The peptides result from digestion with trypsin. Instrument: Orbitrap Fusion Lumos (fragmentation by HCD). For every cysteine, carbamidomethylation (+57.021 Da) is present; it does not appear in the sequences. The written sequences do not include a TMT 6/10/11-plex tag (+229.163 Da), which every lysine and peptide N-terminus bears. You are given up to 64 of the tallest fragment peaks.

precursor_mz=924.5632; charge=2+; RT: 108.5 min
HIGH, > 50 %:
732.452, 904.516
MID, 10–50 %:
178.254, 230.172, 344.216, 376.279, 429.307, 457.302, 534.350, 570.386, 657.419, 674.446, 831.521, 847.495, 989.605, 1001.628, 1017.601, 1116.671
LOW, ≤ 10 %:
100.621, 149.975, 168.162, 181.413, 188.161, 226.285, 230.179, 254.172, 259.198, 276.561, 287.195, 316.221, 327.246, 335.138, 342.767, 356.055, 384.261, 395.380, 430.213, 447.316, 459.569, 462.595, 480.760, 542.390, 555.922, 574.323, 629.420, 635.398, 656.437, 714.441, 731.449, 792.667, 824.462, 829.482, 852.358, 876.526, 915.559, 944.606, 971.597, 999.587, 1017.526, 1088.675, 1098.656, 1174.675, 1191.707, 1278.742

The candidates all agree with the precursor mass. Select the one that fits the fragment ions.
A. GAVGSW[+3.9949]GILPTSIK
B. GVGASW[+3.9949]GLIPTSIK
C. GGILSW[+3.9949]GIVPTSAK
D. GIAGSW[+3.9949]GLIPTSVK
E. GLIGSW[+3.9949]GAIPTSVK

Option C. The matched b and y ions number 3 for A, 2 for B, 19 for C, 2 for D and 10 for E.

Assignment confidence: 0.90
Labelled peaks:
* 732.45 = y5
* 904.52 = b7
* 1017.60 = b8
* 457.30 = b3
* 230.17 = cleaved tag
* 570.39 = b4
* 429.31 = a3
* 1116.67 = b9
* 989.61 = a8
* 376.28 = y1
* 344.22 = b2
* 847.50 = b6
* 831.52 = y6
* 534.35 = y3
* 657.42 = b5
* 1001.63 = y8
* 447.32 = y2
* 1088.68 = a9
* 829.48 = b6-H2O
* 542.39 = a4
* 629.42 = a5
* 1174.68 = y9-NH3
* 1278.74 = y10
* 714.44 = y5-H2O
* 635.40 = y4
* 287.20 = b1
* 944.61 = y7
* 316.22 = a2
* 999.59 = b8-H2O
* 915.56 = p-H2O²⁺
* 1098.66 = b9-H2O
* 876.53 = a7
* 259.20 = a1
* 1191.71 = y9
* 335.14 = internal SW[+3.9949]G